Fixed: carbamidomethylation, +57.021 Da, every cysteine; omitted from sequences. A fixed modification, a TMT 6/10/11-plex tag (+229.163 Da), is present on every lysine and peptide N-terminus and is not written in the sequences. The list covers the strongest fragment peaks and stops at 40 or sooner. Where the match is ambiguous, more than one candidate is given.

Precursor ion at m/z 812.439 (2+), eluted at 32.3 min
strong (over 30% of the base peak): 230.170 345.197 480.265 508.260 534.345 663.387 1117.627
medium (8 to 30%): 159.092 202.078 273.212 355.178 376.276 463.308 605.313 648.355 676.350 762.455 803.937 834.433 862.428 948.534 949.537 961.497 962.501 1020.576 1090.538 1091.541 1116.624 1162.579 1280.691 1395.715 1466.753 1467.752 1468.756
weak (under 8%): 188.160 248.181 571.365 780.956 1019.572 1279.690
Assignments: {"376.276": "y1", "463.308": "y2", "534.345": "y3", "663.387": "y4", "762.455": "y5", "948.534": "y6", "1019.572": "y7", "1116.624": "y8", "1279.690": "y9", "345.197": "b1", "508.260": "b2", "605.313": "b3", "676.350": "b4", "862.428": "b5", "961.497": "b6", "1090.538": "b7", "480.265": "a2", "648.355": "a4", "834.433": "a5", "803.937": "precursor-NH3++", "355.178": "int PAW", "159.092": "immonium W", "230.170": "intact tag"}
Best match: DYPAWVEASK
Probability: 99%
Modified residues: only the fixed ones
Theoretical neutral mass: 1622.8710 Da
Matched intensity: 67%
Bond coverage: 9 of 9
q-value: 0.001

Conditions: Sample organism: Chryseobacterium sp. P567. Sample details: strain: WX1; material: cells; time: 24 h; medium: doxycycline degradation medium. The peptides come from proteins digested with trypsin. Acquisition: HCD on Orbitrap Exploris 480.